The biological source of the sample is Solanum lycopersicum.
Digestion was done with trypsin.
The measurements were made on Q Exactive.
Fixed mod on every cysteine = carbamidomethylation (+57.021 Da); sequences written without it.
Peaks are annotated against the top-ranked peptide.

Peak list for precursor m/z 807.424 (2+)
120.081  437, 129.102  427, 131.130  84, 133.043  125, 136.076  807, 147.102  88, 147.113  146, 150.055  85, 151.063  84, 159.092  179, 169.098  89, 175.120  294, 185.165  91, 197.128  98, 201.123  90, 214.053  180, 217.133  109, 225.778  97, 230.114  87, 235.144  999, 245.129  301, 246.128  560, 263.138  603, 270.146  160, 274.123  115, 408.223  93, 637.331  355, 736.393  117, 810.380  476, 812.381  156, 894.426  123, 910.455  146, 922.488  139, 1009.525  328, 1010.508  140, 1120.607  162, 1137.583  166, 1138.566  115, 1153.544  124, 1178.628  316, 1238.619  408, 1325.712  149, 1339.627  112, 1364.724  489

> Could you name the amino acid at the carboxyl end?
Lysine, written K.

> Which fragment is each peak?
y1 +K (147.113) | y3 +FN (408.223) | y6 +TGA (637.331) | y7 +V (736.393) | y8 +W (922.488) | y9 +S (1009.525) | y11 +GA (1137.583) | y12 +T (1238.619) | b2 +YV (263.138) | y1-H2O (129.102) | b2-H2O (245.129) | a2 (235.144) | internal-VT (201.123) | internal-TGA (230.114) | imm F (120.081) | imm Y (136.076) | imm W (159.092)

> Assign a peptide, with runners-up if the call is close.
1) YVLTGASWVTGAFNK (confidence 0.90)